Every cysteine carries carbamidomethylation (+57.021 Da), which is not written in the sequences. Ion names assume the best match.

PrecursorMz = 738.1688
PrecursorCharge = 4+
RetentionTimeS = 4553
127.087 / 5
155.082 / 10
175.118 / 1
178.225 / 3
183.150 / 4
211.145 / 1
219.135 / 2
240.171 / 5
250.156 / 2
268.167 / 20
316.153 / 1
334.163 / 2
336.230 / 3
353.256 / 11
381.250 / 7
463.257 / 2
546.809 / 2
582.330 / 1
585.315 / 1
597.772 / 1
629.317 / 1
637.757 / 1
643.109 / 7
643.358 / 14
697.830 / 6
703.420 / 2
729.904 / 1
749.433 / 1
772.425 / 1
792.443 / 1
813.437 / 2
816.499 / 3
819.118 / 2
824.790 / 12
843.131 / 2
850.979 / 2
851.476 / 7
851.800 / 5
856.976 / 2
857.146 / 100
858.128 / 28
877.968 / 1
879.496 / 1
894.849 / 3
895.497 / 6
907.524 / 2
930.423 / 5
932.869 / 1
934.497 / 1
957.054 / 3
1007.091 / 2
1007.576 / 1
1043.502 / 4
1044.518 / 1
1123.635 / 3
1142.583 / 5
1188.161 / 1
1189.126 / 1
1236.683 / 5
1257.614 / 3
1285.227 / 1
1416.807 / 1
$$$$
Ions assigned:
* 175.118 = y1
* 703.420 = y6
* 816.499 = y7
* 850.979 = y14++
* 907.524 = y15++
* 957.054 = y16++
* 1123.635 = y19++
* 749.433 = y19+++
* 1188.161 = y20++
* 792.443 = y20+++
* 1236.683 = y21++
* 824.790 = y21+++
* 1285.227 = y22++
* 857.146 = y22+++
* 894.849 = y23+++
* 155.082 = b2
* 268.167 = b3
* 381.250 = b4
* 250.156 = b3-H2O
* 127.087 = a2
* 240.171 = a3
* 353.256 = a4
* 183.150 = int. PI-CO
* 211.145 = int. PI
What it could be: {"GPILPPESFVVLHRPTQHQILTNLSR": "strong"}
Elemental formula: C134H217N39O36 | Error: +3.8 ppm | Backbone bonds with an ion: 12 of 25 | Neutral mass: 2948.646 Da | Order not shown by the fragments: G1-P2, S8-V10, H13-Q19, L21-S25

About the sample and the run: The protease here was trypsin. The instrument was Orbitrap Fusion Lumos, and the fragmentation method was HCD.